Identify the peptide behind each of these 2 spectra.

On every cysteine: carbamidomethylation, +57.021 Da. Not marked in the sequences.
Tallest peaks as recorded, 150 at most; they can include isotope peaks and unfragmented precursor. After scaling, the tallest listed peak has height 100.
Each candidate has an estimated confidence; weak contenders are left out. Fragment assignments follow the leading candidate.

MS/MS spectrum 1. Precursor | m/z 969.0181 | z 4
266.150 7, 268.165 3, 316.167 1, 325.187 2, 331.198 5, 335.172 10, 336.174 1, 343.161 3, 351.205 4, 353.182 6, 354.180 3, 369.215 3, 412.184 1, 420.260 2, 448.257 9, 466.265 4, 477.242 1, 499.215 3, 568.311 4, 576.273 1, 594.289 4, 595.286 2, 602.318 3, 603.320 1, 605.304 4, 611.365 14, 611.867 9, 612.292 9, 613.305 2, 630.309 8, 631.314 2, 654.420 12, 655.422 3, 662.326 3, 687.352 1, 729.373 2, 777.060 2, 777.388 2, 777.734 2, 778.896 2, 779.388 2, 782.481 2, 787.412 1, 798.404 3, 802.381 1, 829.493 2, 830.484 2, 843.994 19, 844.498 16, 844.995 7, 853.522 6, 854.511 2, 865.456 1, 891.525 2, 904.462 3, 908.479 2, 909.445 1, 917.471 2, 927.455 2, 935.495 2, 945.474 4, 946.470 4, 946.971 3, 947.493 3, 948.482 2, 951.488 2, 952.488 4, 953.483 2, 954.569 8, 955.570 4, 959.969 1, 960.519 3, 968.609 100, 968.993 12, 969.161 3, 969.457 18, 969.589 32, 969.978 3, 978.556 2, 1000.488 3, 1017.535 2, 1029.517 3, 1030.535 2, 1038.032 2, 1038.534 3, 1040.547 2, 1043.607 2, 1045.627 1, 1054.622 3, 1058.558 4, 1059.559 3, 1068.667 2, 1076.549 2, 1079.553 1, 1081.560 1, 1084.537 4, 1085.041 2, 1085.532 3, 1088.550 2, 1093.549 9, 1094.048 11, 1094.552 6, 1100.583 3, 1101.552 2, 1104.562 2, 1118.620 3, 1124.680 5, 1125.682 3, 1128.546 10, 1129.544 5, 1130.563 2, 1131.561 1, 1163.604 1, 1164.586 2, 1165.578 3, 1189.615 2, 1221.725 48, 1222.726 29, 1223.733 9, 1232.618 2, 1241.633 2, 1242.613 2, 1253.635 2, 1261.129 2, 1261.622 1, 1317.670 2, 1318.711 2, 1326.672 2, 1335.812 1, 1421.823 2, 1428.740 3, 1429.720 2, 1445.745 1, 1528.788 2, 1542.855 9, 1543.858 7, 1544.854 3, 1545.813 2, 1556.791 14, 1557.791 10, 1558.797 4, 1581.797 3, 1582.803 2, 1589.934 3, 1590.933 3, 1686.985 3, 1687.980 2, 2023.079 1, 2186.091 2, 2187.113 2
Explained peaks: {"1221.725": "y12", "1222.726": "y12 13C", "843.994": "y17²⁺", "844.498": "y17²⁺ 13C", "611.365": "y12²⁺", "654.420": "y6", "1094.048": "b22²⁺ 13C", "1093.549": "b22²⁺", "1223.733": "y12 13C2", "611.867": "y12²⁺ 13C", "612.292": "b7-H2O", "630.309": "b7", "954.569": "y9", "844.995": "y17²⁺ 13C2", "266.150": "int. PPA", "353.182": "int. PPAS", "853.522": "y8", "1094.552": "b22²⁺ 13C2", "331.198": "y3", "1124.680": "y11", "955.570": "y9 13C", "945.474": "b10", "1058.558": "b11", "466.265": "int. PPASL", "1084.537": "b22-H2O²⁺", "946.470": "b10 13C", "605.304": "int. PPGPQQ", "568.311": "int. PGLTAQ", "1125.682": "y11 13C", "1059.559": "b11 13C", "1686.985": "y17", "1589.934": "y16", "798.404": "b9", "1581.797": "b16", "1029.517": "b21²⁺", "268.165": "int. LPG", "499.215": "b6-H2O", "1590.933": "y16 13C", "369.215": "int. SLPA", "655.422": "y6 13C", "602.318": "a7", "343.161": "b4", "354.180": "int. PQQ", "917.471": "a10", "1421.823": "y14", "631.314": "b7 13C", "1040.547": "b11-H2O", "927.455": "b10-H2O", "1085.041": "b22-H2O²⁺ 13C", "1582.803": "b16 13C", "1545.813": "b32²⁺", "782.481": "y7", "2186.091": "b22", "1687.980": "y17 13C", "2187.113": "b22 13C", "1317.670": "b27-NH3²⁺", "1261.129": "b26-NH3²⁺", "412.184": "b5-H2O", "1261.622": "b26-NH3²⁺ 13C", "316.167": "int. PAF", "603.320": "a7 13C"}
Candidate sequences:
#1 SPASSSLPAFLPTTHSPPGPQQPPASLPGLTAQPLLSPK via the M+1 peak [90%]

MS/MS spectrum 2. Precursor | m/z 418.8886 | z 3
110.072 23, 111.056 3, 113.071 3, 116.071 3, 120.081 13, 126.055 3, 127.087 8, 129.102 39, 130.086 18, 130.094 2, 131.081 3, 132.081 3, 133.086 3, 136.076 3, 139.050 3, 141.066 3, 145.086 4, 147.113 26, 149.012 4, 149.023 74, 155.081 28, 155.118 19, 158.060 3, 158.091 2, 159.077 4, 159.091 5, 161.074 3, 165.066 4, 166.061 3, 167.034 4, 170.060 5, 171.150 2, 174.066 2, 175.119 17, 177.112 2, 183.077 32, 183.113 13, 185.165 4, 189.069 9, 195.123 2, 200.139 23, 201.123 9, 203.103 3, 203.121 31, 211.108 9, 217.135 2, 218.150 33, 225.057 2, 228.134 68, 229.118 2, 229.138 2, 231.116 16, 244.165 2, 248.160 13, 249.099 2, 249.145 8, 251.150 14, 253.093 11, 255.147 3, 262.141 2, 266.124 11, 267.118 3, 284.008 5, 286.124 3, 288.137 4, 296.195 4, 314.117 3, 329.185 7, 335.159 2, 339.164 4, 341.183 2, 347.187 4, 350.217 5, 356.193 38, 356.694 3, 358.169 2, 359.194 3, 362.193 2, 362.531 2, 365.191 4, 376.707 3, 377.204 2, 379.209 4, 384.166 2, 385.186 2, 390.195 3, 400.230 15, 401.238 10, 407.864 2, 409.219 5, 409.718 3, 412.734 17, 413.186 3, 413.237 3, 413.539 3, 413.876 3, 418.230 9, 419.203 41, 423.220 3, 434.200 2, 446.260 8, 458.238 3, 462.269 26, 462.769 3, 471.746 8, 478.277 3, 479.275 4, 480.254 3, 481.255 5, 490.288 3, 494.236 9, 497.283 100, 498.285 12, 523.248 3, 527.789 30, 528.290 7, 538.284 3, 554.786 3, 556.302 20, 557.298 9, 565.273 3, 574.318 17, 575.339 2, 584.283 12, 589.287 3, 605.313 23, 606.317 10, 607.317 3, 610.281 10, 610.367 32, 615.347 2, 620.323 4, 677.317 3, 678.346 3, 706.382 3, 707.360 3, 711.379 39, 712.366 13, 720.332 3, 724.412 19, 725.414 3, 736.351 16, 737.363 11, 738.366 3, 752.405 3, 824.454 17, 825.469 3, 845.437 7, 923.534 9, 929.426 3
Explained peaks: {"711.379": "y6", "129.102": "y1-H2O", "356.193": "y6²⁺", "218.150": "y2", "183.077": "b2-H2O", "527.789": "y9²⁺", "462.269": "y8²⁺", "147.113": "y1", "200.139": "y2-H2O", "110.072": "imm. H", "556.302": "y10²⁺", "130.086": "y1-NH3", "824.454": "y7", "574.318": "y5", "412.734": "y7²⁺", "201.123": "y2-NH3", "923.534": "y8", "494.236": "int. HQVE", "557.298": "y5-NH3", "446.260": "y4", "329.185": "y3-H2O", "528.290": "y9²⁺ 13C", "350.217": "int. VIH", "481.255": "int. MVIH", "365.191": "int. HQV", "288.137": "int. GMV", "379.209": "int. IHQ", "314.117": "b3-H2O", "116.071": "a1", "356.694": "y6²⁺ 13C", "413.237": "y7²⁺ 13C", "478.277": "int. VIHQ", "413.186": "b4-H2O", "462.769": "y8²⁺ 13C"}
Candidate sequences:
#1 (ac)-TGMVIHQVEAK [99%]
Mass error: +0.1 ppm

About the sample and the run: Sample source (organism): Homo sapiens. The peptides result from digestion with trypsin. Tandem mass spectra were obtained by HCD.